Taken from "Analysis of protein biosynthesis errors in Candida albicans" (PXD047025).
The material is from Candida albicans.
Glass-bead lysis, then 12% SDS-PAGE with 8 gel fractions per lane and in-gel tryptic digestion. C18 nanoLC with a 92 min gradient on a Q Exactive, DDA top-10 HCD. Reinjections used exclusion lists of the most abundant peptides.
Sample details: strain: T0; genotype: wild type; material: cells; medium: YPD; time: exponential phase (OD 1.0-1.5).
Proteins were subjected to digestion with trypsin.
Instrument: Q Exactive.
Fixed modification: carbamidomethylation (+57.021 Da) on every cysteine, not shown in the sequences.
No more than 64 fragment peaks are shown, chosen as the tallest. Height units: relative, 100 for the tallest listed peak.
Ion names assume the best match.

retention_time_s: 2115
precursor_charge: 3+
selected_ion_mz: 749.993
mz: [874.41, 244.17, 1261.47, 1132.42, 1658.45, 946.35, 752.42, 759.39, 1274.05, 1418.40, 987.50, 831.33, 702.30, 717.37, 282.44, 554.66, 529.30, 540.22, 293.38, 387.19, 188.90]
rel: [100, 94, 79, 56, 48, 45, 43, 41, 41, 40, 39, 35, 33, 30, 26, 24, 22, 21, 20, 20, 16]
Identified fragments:
244.17	y2
387.19	int(TGLD)
529.30	y5
702.30	b6
759.39	y7
831.33	b7
874.41	y8
946.35	b8
987.50	y9
1132.42	b10
1261.47	b11
Top hit: KAEDEEEDEGEIDETGLDPK
Probability correct: 0.90
Alternative assignments: none close
Molecular formula: C91H142N22O44; Calculated mass: 2246.9550 Da; Share of listed intensity explained: 65%; Bonds covered: 9 of 19; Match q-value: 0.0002; Neutral mass: 2246.957 Da; Stretches of unproven order: K1-E6, E9-G10, E14-T15, G16-D18, P19-K20